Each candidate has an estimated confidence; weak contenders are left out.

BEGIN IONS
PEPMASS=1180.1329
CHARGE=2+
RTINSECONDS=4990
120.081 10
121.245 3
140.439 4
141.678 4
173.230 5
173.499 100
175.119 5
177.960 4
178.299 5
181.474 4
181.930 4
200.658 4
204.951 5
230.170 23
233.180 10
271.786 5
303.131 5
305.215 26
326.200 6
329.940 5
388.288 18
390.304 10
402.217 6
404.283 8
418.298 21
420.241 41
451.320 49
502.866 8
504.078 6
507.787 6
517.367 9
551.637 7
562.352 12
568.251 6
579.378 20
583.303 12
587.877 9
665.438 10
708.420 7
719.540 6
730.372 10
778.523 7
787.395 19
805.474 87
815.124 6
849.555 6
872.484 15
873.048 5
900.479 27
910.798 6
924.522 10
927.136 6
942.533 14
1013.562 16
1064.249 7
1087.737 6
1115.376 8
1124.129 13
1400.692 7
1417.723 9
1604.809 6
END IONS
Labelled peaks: y1 at 451.32; y2 at 579.38; y3 at 708.42; y4 at 805.47; y5 at 942.53; b1 at 420.24; b2 at 583.30; b3 at 730.37; b4 at 787.40; b5 at 900.48; b6 at 1013.56; b9 at 1417.72; y2-NH3 at 562.35; y5-H2O at 924.52; a5 at 872.48; F immonium at 120.08; cleaved tag at 305.22
Best hit: (tmtpro)-DYFGLIFQEHPEQK(tmtpro) (99%)
Chemical formula: C98[13C]14H165N21[15N]4O30 | Monoisotopic mass: 2358.2505 Da | Share of listed intensity explained: 48% | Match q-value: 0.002 | From protein: Erythrocyte membrane protein band 4.1-like 2 (Epb41l2, A0A0G2K162) | Location: 252-265 | Protein's organism: Rattus norvegicus | Observed mass: 2358.251 Da

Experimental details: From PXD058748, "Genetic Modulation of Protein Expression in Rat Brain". The biological material was derived from Rattus norvegicus. Conditions of this sample: material: whole brain. For digestion, trypsin was used. Acquisition: HCD on Orbitrap Fusion.